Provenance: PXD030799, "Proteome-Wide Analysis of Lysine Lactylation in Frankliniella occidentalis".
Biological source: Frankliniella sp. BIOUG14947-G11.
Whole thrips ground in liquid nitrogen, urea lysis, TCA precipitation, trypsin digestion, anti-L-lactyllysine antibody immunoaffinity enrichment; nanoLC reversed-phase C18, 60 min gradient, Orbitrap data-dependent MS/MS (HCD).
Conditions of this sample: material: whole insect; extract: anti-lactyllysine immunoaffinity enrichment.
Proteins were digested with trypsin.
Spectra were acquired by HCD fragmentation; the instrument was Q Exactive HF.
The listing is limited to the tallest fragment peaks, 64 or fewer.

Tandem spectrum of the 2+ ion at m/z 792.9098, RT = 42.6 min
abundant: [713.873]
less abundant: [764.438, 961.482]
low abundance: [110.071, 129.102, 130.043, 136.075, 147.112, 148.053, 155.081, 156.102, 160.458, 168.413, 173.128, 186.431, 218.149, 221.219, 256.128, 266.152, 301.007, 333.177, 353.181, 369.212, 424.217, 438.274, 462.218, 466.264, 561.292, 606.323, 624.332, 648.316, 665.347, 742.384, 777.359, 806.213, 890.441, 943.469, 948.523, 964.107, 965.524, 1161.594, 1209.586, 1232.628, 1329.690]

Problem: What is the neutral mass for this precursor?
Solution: Take the m/z, subtract 1.00728, multiply what remains by 2, and you get 1583.805 Da.

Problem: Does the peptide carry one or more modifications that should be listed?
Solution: Yes, the peptide has lactylation on K6.

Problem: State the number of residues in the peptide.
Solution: Number of residues: 15.

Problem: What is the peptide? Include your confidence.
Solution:
1) TGPPAK(+72.02)ALESVEDAK, 90%

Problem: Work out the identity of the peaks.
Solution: 147.112: y1 +K, 218.149: y2 +A, 333.177: y3 +D, 462.218: y4 +E, 648.316: y6 +SV, 777.359: y7 +E, 890.441: y8 +L, 961.482: y9 +A, 1161.594: y10 +K(+72.02), 1232.628: y11 +A, 1329.690: y12 +P, 665.347: y12^2+, 713.873: y13^2+ +P, 742.384: y14^2+ +G, 256.128: b3 +TGP, 353.181: b4 +P, 424.217: b5 +A, 624.332: b6 +K(+72.02), 129.102: y1-18, 943.469: y9-18, 606.323: b6-18, 155.081: int GP, 369.212: int PAK(+72.02), 466.264: int PPAK(+72.02)

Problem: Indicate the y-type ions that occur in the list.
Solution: y1, y2, y3, y4, y6, y7, y8, y9, y10, y11, y12, y13 and y14.

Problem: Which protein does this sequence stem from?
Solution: Protein disulfide-isomerase (LOC113202737, A0A6J1RV84, Frankliniella occidentalis), residues 131 to 145; it is shared, with other genes numbering 1.